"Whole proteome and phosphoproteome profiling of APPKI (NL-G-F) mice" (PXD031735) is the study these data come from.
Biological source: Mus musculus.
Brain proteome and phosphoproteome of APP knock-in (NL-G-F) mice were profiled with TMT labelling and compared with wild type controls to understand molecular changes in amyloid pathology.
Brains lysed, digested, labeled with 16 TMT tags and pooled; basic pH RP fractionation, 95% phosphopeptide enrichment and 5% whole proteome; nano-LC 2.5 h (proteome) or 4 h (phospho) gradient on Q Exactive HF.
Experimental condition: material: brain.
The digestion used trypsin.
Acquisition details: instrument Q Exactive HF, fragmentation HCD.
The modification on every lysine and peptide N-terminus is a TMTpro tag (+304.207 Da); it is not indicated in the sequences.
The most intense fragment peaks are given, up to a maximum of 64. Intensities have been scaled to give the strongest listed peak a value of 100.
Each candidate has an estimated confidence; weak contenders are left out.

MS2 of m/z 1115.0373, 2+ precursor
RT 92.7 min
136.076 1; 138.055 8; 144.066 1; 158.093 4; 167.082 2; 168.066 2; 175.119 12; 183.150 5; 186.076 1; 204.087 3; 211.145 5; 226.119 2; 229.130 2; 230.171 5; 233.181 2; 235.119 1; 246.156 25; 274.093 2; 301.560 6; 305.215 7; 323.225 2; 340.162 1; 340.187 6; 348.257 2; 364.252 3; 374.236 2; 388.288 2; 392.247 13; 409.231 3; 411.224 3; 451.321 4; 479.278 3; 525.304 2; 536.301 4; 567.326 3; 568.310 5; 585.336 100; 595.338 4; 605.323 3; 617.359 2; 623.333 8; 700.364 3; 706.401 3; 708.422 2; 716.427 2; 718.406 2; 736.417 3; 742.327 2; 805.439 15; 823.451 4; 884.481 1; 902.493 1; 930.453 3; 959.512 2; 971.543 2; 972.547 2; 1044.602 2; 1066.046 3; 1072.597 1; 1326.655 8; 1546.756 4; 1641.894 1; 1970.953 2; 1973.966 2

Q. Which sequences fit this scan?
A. SSGSLS(+79.97)PGLETEDPLEAR
ID confidence: 0.99

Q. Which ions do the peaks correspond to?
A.
  158.09 y1-NH3
  175.12 y1
  183.15 int(PL-CO)
  211.15 int(PL)
  229.13 y2-NH3
  246.16 y2
  305.22 whole tag
  340.19 int(PLE)
  364.25 a1
  392.25 b1
  411.22 int(PLEA)
  479.28 b2
  536.30 b3
  567.33 y5-H2O
  568.31 y5-NH3
  585.34 y5
  595.34 a4
  605.32 b4-H2O
  623.33 b4
  700.36 y6
  708.42 a5
  718.41 b5-H2O
  736.42 b5
  805.44 b6-H3PO4
  902.49 b7-H3PO4
  930.45 y8
  959.51 b8-H3PO4
  1066.05 precursor-H3PO4^2
  1072.60 b9-H3PO4
  1326.66 y12
  1546.76 b13-H3PO4